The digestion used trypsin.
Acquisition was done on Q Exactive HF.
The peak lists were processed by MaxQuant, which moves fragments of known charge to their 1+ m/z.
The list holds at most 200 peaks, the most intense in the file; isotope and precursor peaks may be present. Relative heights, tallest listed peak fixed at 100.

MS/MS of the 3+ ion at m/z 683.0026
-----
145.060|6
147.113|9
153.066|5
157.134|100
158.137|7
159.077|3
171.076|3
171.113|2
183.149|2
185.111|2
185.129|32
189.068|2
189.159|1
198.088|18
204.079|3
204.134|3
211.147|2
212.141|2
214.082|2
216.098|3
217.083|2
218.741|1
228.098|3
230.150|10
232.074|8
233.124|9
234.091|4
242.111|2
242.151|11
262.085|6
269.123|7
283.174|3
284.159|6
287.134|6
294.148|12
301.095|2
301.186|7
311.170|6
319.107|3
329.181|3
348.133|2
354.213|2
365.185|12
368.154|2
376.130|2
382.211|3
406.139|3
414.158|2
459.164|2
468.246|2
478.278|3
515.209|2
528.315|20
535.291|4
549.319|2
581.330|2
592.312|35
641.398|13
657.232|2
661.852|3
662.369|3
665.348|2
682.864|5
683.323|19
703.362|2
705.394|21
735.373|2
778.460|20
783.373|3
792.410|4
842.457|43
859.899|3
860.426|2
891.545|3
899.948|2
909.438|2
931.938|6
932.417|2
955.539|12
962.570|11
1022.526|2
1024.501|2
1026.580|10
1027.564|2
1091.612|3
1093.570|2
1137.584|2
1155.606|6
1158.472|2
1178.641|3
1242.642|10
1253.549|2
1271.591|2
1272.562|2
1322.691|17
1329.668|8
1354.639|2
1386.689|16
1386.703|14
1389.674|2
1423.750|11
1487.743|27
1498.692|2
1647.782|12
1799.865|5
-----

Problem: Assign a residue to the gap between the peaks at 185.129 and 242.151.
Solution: Subtraction gives 57.022, which matches the residue mass of glycine (G) (57.021).

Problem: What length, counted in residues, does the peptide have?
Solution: Number of residues: 21.

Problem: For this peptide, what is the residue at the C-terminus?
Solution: K, that is, lysine.

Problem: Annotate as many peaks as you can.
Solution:
| m/z | ion |
|---|---|
| 147.113 | y1 |
| 294.148 | y2 |
| 365.185 | y3 |
| 535.291 | y5 |
| 592.312 | y6 |
| 705.394 | y7 |
| 842.457 | y8 |
| 955.539 | y9 |
| 1026.580 | y10 |
| 1155.606 | y11 |
| 1242.642 | y12 |
| 1329.668 | y13 |
| 665.348 | y13++ |
| 1386.703 | y14 |
| 1487.743 | y15 |
| 1647.782 | y16 |
| 931.938 | y19++ |
| 185.129 | b2 |
| 242.151 | b3 |
| 329.181 | b4 |
| 230.150 | y2-CH4SO |
| 528.315 | y6-CH4SO |
| 641.398 | y7-CH4SO |
| 778.460 | y8-CH4SO |
| 891.545 | y9-CH4SO |
| 1423.750 | y15-CH4SO |
| 735.373 | y15-H2O++ |
| 311.170 | b4-H2O |
| 382.211 | b5-H2O |
| 157.134 | a2 |
| 301.186 | a4 |
| 145.060 | int. GS |
| 159.077 | int. SA |
| 171.113 | int. IG |
| 198.088 | int. GSA-H2O |
| 204.079 | int. AC(cam)-CO |
| 216.098 | int. GSA |
| 217.083 | int. SE |
| 232.074 | int. AC(cam) |
| 234.091 | int. C(cam)T-CO |
| 262.085 | int. C(cam)T |
| 301.095 | int. SAC(cam)-H2O |
| 319.107 | int. SAC(cam) |
| 376.130 | int. GSAC(cam) |
| 406.139 | int. C(cam)TGS |
| 158.137 | a2 isotope |

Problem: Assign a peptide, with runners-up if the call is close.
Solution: AIGSAC(cam)TGSSEAIHLGGLAM(ox)K
Estimated probability: 99%

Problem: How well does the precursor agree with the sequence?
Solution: The computed m/z is 683.0031; the error is therefore -0.7 ppm.